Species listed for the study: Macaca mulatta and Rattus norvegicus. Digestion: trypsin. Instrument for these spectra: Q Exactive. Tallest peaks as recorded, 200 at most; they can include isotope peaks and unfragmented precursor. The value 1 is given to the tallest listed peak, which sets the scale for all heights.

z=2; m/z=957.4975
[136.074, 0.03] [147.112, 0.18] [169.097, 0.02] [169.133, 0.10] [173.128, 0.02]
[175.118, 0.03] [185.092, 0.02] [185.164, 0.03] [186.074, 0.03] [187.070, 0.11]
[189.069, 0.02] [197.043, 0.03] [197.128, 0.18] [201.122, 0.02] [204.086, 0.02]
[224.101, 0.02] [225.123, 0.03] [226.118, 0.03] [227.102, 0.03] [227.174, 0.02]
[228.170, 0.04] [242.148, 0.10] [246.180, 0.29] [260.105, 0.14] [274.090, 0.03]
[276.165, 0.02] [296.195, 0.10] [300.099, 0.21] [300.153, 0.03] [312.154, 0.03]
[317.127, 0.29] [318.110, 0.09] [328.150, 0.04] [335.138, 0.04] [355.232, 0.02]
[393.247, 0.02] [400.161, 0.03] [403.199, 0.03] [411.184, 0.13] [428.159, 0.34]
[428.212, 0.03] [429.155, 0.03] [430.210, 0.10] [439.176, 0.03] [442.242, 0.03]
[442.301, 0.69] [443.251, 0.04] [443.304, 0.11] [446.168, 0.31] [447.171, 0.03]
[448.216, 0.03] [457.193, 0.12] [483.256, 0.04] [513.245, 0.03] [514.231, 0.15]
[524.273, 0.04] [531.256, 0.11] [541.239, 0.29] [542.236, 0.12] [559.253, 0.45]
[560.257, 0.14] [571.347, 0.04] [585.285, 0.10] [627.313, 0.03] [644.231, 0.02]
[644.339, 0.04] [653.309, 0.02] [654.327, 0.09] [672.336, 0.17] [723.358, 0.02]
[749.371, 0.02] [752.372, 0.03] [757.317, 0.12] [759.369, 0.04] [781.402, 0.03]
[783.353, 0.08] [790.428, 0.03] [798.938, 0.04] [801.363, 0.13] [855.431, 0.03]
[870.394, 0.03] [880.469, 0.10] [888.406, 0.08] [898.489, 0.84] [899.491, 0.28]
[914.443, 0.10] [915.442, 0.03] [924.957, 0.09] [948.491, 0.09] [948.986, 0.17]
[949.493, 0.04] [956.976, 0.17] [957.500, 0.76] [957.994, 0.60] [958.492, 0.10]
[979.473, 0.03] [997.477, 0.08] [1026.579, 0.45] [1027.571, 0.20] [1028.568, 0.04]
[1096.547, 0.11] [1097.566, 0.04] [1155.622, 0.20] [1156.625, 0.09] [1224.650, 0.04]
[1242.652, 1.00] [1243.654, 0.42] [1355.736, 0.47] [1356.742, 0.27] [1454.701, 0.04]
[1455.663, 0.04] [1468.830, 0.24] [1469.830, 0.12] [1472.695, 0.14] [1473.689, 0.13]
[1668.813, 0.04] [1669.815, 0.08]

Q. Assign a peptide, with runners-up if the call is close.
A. EGMQLISEKPETEPVVK (99%)

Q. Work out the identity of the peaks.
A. 147.112 y1; 169.133 int(PV-CO); 173.128 int(IS-CO); 187.070 b2; 189.069 int(GM); 197.128 int(PV); 201.122 int(IS); 227.102 int(PE); 227.174 int(LI); 228.170 y2-H2O; 242.148 int(QL); 246.180 y2; 260.105 int(MQ); 296.195 int(PVV); 300.099 b3-H2O; 317.127 int(GMQ); 318.110 b3; 328.150 int(PET); 355.232 int(QLI); 428.159 b4-H2O; 430.210 int(GMQL); 442.301 y4; 443.251 int(LISE); 443.304 y4 M+1; 446.168 b4; 447.171 b4 M+1; 457.193 int(PETE); 531.256 a5; 541.239 b5-H2O; 559.253 b5; 560.257 b5 M+1; 571.347 y5; 644.339 a6; 653.309 int(PETEPV); 654.327 b6-H2O; 672.336 b6; 759.369 b7; 790.428 y14-NH3²⁺; 798.938 y14²⁺; 870.394 b8-H2O; 880.469 y8-H2O; 888.406 b8; 898.489 y8; 899.491 y8 M+1; 948.491 precursor-H2O²⁺; 948.986 precursor-NH3²⁺; 949.493 precursor-NH3²⁺ M+1; 957.500 precursor²⁺; 957.994 precursor²⁺ M+1; 958.492 precursor²⁺ M+2; 1026.579 y9; 1155.622 y10; 1156.625 y10 M+1; 1224.650 y11-H2O; 1242.652 y11; 1243.654 y11 M+1; 1355.736 y12; 1356.742 y12 M+1; 1455.663 b13-NH3; 1468.830 y13; 1469.830 y13 M+1; 1472.695 b13; 1473.689 b13 M+1; 1668.813 b15; 1669.815 b15 M+1

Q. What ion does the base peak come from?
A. For m/z 1242.652, the assignment is y11: the last 11 residues (SEKPETEPVVK), charge 1+.

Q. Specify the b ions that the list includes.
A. b2, b3, b4, b5, b6, b7, b8, b13 and b15.

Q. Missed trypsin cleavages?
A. No.

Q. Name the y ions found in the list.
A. y1, y2, y4, y5, y8, y9, y10, y11, y12, y13 and y14.